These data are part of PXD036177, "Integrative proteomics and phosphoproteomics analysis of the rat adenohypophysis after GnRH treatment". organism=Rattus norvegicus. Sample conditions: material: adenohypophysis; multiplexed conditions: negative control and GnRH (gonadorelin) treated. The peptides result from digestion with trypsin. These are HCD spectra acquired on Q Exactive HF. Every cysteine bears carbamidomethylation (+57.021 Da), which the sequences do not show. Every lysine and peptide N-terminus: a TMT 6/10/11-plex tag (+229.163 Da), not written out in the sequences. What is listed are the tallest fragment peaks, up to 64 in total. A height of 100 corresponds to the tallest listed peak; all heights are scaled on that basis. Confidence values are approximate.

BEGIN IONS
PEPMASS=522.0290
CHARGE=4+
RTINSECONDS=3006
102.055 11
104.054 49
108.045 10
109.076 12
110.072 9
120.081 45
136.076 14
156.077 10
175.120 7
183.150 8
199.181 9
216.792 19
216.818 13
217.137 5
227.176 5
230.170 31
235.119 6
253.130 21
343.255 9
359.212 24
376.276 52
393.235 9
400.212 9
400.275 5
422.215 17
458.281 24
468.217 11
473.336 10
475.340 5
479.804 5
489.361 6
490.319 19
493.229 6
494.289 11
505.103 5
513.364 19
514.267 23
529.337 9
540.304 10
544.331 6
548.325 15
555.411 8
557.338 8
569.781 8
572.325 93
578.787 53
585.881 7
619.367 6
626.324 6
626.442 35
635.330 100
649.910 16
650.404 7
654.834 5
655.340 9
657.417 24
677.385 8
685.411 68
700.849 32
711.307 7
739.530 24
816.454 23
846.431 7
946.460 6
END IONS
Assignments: 376.276 y1 +K, 490.319 y2 +N, 619.367 y3 +E, 514.267 y7^2, 578.787 y8^2 +E, 635.330 y9^2 +L, 700.849 y10^2 +M, 343.255 b1 +L, 458.281 b2 +D, 572.325 b3 +N, 685.411 b4 +L, 816.454 b5 +M, 569.781 y8-H2O^2, 626.324 y9-H2O^2, 544.331 a3, 657.417 a4, 493.229 internal LELD(+21.98), 102.055 imm E, 104.054 imm M, 230.170 intact tag
ID: LDNLMLELDGTENK with a sodium ion in place of a proton (+21.982 Da); the site is not settled - fairly high, 90%